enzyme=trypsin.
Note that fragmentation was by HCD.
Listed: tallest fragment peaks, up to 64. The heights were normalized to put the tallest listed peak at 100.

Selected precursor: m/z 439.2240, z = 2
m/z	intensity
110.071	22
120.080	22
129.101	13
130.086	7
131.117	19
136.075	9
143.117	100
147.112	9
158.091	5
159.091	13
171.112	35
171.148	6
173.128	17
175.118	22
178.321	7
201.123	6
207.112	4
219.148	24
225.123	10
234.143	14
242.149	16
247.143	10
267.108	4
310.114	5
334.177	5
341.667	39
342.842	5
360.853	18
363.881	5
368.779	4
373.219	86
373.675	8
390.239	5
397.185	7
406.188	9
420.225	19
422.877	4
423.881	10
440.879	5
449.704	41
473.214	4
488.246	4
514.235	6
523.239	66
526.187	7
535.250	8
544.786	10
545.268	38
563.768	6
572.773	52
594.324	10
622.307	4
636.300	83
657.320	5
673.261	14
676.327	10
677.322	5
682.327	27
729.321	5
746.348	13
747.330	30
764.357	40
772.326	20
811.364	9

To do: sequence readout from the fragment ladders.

Precursor m/z 439.2240, charge 2+, neutral mass 876.433 Da.

y series, C-terminal end first, starting from the mass of water plus a proton (19.018):
y1 147.112: +128.094 = K
y2 234.143: +87.031 = S
y3 420.225: +186.082 = W
y4 535.250: +115.025 = D
y5 636.300: +101.050 = T
y6 764.357: +128.057 = Q
Going from the last y ion to the whole peptide (MH+): 113.08 = L/I

The peptide IQTDWSK is the match, with a theoretical mass of 876.434 Da. Caveat: nothing in these steps tells L from I.

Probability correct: 0.99
Explained peaks: y1 at 147.112, y2 at 234.143, y3 at 420.225, y4 at 535.250, y5 at 636.300, y6 at 764.357, b2 at 242.149, y1-H2O at 129.101, y1-NH3 at 130.086, y6-H2O at 746.348, y6-NH3 at 747.330, y6-H2O++ at 373.675, b2-NH3 at 225.123, imm(W) at 159.091